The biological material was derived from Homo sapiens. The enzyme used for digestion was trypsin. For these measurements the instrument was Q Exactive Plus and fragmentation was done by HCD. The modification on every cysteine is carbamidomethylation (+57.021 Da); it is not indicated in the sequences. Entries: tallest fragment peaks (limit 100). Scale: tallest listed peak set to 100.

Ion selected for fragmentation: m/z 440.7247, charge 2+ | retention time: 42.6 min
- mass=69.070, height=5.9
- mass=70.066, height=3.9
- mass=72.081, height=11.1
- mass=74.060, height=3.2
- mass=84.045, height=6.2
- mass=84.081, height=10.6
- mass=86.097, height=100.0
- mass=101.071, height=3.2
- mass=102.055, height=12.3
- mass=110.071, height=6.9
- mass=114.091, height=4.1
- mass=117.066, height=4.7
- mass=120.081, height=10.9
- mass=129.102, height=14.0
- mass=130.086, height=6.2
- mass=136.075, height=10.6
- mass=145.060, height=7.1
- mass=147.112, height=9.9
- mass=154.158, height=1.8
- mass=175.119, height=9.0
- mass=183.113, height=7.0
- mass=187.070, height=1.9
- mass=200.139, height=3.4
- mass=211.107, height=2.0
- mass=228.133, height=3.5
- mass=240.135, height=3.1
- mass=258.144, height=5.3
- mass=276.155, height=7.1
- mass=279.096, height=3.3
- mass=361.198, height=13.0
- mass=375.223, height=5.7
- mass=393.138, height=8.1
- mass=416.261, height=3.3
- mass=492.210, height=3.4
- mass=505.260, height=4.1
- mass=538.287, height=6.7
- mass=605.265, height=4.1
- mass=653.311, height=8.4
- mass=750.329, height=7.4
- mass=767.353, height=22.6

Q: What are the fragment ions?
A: y1 147.11 | y2 276.16 | y3 375.22 | y4 538.29 | y5 653.31 | y6 767.35 | b2 228.13 | y1-H2O 129.10 | y1-NH3 130.09 | y2-H2O 258.14 | y6-NH3 750.33 | b2-NH3 211.11 | a2 200.14 | int DY 279.10 | int NDY 393.14 | int NDYV 492.21 | imm(V) 72.08 | imm(E-H2O) 84.05 | imm(K-NH3) 84.08 | imm(L/I) 86.10 | imm(E) 102.06 | imm(Y) 136.08

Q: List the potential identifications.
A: INDYVEK, probability 99%

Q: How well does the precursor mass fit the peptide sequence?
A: theoretical_mz=440.7242; error=+1.2 ppm.

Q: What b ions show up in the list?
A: b2.

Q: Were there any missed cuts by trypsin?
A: Zero.